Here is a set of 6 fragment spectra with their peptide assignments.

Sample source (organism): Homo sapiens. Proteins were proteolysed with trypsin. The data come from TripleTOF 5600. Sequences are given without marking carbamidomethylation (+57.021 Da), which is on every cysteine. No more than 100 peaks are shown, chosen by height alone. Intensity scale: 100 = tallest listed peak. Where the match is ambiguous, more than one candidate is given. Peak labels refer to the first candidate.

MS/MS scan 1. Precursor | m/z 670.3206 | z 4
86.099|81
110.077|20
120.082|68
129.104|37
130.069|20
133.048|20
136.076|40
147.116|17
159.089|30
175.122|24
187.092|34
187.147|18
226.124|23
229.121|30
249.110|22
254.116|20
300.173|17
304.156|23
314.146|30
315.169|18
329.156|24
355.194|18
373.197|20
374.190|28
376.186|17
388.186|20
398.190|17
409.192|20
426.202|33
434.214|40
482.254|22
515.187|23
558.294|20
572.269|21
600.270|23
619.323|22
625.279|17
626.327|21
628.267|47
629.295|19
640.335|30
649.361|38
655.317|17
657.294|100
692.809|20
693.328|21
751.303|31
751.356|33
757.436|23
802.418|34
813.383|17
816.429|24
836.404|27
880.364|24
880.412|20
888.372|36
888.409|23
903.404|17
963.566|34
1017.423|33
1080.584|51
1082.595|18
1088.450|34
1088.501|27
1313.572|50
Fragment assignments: 657.294 y11++, 86.099 imm(L/I), 120.082 imm(F), 1313.572 y11, 136.076 imm(Y), 434.214 y3, 888.372 y7, 1088.450 y9, 1017.423 y8, 159.089 imm(W), 640.335 b6-H2O, 175.122 y1, 757.436 b7, 692.809 y12++
Call: IATPFQVYSWTAPQAEHAMDCVR (prob. 90%)
Modifications: only the fixed ones | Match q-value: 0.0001 | Observed mass: 2677.253 Da | Residues whose order the peaks leave open: I1-V7, Y8-T11, P13-Q14, H17-D20, C21-V22

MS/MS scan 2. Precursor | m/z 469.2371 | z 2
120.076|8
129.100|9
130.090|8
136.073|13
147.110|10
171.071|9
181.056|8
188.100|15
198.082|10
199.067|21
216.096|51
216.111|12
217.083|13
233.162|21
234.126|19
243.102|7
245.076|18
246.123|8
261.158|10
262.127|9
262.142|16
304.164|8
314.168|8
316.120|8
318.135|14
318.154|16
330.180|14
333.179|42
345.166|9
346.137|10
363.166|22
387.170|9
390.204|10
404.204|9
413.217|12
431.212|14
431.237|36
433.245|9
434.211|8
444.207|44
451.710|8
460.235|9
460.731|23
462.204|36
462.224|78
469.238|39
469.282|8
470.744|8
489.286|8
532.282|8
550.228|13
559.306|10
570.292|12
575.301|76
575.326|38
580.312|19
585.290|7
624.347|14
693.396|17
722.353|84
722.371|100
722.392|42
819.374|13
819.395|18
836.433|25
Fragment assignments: 722.371 y6, 462.224 y4, 575.301 y5, 216.096 b2, 444.207 y4-H2O, 333.179 y3, 469.238 precursor++, 363.166 b3, 199.067 b2-NH3, 819.395 y7-NH3, 262.142 y2, 188.100 a2, 390.204 int. FIE, 147.110 y1, 346.137 b3-NH3, 460.235 precursor-H2O++
Call: TNFIEADK (prob. 90%)
Modifications: none | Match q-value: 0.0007 | Observed mass: 936.460 Da | Residues whose order the peaks leave open: T1-N2

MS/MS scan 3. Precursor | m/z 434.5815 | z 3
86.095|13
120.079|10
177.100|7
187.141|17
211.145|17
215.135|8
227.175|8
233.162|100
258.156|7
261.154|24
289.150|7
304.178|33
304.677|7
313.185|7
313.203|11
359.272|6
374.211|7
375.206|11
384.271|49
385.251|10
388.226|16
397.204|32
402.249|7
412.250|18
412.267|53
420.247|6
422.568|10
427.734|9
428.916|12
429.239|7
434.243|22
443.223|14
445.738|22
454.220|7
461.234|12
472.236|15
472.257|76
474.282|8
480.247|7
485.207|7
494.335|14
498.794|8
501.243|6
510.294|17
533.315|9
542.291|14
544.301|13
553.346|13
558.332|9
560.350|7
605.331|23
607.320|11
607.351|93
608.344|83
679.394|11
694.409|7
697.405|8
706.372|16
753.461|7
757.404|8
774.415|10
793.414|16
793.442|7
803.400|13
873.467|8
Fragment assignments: 412.267 b4, 384.271 a4, 397.204 y7++, 605.331 y5, 445.738 y8++, 706.372 y6, 793.414 y7, 472.236 b9++, 86.095 imm(L/I), 679.394 b7-H2O, 313.203 b3, 120.079 b2-NH3++, 697.405 b7, 359.272 y3
Call: RVGVPSTMDLVK (prob. 99%)
Modifications: none | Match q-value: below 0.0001 | Observed mass: 1300.723 Da | Residues whose order the peaks leave open: R1-G3, M8-D9, L10-K12

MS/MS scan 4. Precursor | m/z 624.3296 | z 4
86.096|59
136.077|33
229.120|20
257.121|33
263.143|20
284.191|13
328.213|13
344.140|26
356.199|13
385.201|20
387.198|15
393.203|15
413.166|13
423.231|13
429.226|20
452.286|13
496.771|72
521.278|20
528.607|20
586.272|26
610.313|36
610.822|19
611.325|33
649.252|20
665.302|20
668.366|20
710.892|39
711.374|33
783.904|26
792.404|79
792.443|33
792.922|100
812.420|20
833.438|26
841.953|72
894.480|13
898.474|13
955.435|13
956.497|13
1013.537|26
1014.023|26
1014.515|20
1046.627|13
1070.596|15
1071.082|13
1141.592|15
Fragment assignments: 792.404 y13++, 496.771 y8++, 841.953 y14++, 86.096 imm(L/I), 710.892 y12++, 136.077 imm(Y), 257.121 b3, 586.272 y5, 783.904 y13-NH3++, 833.438 y14-NH3++, 229.120 int. ID, 528.607 y13+++, 812.420 b8, 610.822 y10++, 356.199 b4, 898.474 y15++
Call: AQGVIDDLVYSIIDHIRPGPCR (prob. 90%)
Modifications: only the fixed ones | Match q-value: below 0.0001 | Observed mass: 2493.289 Da | Residues whose order the peaks leave open: A1-G3, I5-D7, S11-I12, I13-D14, H15-R17, P18-R22

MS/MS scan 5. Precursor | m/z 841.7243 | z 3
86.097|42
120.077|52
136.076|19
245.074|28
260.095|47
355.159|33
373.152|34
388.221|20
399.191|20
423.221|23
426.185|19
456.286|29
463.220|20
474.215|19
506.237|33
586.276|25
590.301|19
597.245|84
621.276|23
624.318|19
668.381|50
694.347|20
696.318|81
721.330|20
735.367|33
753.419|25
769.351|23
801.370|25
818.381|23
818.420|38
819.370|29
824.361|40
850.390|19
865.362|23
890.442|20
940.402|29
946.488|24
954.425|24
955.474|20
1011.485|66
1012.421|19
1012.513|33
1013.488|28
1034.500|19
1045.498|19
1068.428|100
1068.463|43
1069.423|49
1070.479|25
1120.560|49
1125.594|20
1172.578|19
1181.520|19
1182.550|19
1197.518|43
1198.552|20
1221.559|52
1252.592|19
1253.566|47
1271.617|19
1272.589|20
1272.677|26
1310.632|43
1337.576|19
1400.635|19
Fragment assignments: 1068.428 b9, 597.245 b5, 696.318 b6, 1011.485 y8, 120.077 imm(F), 1069.423 b9 isotope, 86.097 imm(L/I), 824.361 b7, 506.237 y8++, 586.276 y4, 423.221 y3, 955.474 y16-NH3++, 850.390 y14++, 136.076 imm(Y), 1181.520 b10, 1271.617 y10
Call: HACVEVQDEIAFIPNDVYFEK (prob. 90%)
Modifications: only the fixed ones | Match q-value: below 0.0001 | Observed mass: 2522.151 Da | Residues whose order the peaks leave open: H1-E5, D8-E9, F12-I13, P14-V17, F19-K21

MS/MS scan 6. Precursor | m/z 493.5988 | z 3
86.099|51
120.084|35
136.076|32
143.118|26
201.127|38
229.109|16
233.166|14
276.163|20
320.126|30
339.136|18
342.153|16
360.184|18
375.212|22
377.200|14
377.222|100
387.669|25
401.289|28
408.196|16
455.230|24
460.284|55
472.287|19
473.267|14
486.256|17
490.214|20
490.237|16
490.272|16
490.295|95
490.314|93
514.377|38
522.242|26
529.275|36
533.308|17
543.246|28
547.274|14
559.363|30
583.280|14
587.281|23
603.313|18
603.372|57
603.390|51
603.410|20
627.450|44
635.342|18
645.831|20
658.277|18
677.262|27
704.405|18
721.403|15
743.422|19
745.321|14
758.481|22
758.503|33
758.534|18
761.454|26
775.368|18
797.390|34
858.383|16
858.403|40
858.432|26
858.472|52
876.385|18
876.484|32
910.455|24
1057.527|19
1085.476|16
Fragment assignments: 377.222 y3, 490.295 y4, 858.472 y8-H2O, 603.390 y5, 86.099 imm(L/I), 858.403 b9-H2O, 120.084 imm(F), 876.484 y8, 320.126 int. GFD, 761.454 y7, 143.118 a2, 375.212 b4, 645.831 y12-H2O++, 276.163 y2, 472.287 y4-H2O, 360.184 y3-NH3, 775.368 b8, 603.313 b6, 490.237 b5, 473.267 y4-NH3
Call: VAGFDLDGTLITTR (prob. 99%)
Modifications: none | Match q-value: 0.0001 | Observed mass: 1477.775 Da | Residues whose order the peaks leave open: V1-F4, T13-R14